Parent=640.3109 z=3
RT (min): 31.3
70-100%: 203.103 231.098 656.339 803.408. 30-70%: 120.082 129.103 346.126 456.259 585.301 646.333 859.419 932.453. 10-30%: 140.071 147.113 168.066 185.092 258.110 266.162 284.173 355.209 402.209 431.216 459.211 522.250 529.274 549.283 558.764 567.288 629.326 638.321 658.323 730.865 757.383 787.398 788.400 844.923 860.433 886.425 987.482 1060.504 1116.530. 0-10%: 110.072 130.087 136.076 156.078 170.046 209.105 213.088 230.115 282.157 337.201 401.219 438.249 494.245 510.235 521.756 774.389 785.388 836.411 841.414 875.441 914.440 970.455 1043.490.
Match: TEDLKNSAQQ[Deamidated]FAETAHK - near certain
Modifications: deamidation on Q10
Error: +2.1 ppm
Explained intensity: 79%
Protein: Syntaxin-binding protein 6 (STXBP6, Q8NFX7)
Position in protein: 187-203
Species: Homo sapiens
Measured neutral mass: 1917.911 Da
Order not fixed by the main ion series: T1-E2, K5-A8
Assignments: b2+ (231.10) | a2+ (203.10) | y7+ (803.41) | y6+ (656.34) | b3+ (346.13) | y8+ (932.45) | y5+ (585.30) | imm F (120.08) | y4+ (456.26) | y1-H2O+ (129.10) | b8+ (859.42) | y15++ (844.92) | y2+ (284.17) | b4+ (459.21) | y2-H2O+ (266.16) | b10++ (558.76) | b10+ (1116.53) | y5-H2O+ (567.29) | y3+ (355.21) | y1+ (147.11) | y9+ (1060.50) | y9-NH3++ (522.25) | y7++ (402.21) | a4+ (431.22) | int. QQ[Deamidated] (258.11) | b9+ (987.48) | y13++ (730.87) | y14++ (787.40) | imm H (110.07) | y15-NH3++ (836.41) | y8-H2O+ (914.44) | int. KNSA (401.22) | b8-H2O+ (841.41) | y9-NH3+ (1043.49) | int. QQ[Deamidated]-CO (230.12) | y9-H2O++ (521.76) | y1-NH3+ (130.09) | int. AH (209.11) | y3-H2O+ (337.20) | b9++ (494.25) | b2-H2O+ (213.09) | b9-NH3+ (970.46) | y4-H2O+ (438.25)

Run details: Organism: Homo sapiens. The digesting enzyme was trypsin. Fragmentation method: HCD.